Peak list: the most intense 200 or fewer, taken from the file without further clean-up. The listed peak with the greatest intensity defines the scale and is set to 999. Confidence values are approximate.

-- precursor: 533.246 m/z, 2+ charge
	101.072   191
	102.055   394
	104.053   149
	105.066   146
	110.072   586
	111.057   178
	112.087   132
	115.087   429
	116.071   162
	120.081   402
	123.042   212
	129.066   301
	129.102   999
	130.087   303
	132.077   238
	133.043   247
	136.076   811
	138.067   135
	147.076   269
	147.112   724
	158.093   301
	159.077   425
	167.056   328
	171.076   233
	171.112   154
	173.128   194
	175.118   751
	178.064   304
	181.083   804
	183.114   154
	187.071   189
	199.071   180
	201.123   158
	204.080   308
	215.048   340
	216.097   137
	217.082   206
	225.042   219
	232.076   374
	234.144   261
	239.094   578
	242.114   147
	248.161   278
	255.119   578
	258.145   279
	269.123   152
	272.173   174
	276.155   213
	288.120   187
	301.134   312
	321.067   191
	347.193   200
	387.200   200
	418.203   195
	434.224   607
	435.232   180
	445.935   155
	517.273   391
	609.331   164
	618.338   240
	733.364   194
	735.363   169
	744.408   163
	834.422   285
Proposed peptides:
1. AC[Carbamidomethyl]TDALSAEK - 99%
Bond coverage: 7 of 9; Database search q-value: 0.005; Neutral mass: 1064.477 Da; Order not shown by the fragments: A1-C2, A5-L6
Peaks accounted for: y1-18 at 129.102, y1 at 147.112, y4 at 434.224, imm E at 102.055, b2 at 232.076, a2 at 204.080, y1-17 at 130.087, y8 at 834.422, y2-18 at 258.145, imm C(cam) at 133.043, y6 at 618.338, y2 at 276.155, y3 at 347.193, y7 at 733.364

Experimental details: Taxonomy: Arabidopsis thaliana. The sample: genotype: FER-GFP transgenic; treatment: FER-GFP pull-down. Digestion enzyme: trypsin. The spectra come from Q Exactive Plus, and fragmentation was by HCD.